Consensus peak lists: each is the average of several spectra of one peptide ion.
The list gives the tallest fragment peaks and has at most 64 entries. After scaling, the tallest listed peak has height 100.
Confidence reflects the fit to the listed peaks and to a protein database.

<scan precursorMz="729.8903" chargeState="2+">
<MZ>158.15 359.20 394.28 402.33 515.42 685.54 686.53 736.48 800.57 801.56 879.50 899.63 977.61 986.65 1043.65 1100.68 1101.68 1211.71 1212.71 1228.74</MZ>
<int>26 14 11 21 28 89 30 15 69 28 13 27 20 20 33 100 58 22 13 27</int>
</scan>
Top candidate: MVQGGSVDGLLQVR - 99%
Formula: C61H107N19O20S
Matched intensity: 91%
Bond coverage: 9 of 13
Order not shown by the fragments: M1-V2, G9-L10, Q12-R14
What each peak is:
- 402.33: y3
- 515.42: y4
- 685.54: y6
- 800.57: y7
- 899.63: y8
- 986.65: y9
- 1043.65: y10
- 1100.68: y11
- 1228.74: y12
- 359.20: b3
- 158.15: y1-NH3
- 1211.71: y12-NH3
- 686.53: y6 isotope
- 801.56: y7 isotope
- 1101.68: y11 isotope
- 1212.71: y12-NH3 isotope

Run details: The sample was prepared from Zea mays. Frag. method: HCD. Fragment masses are of low resolution, good to about 0.5 m/z.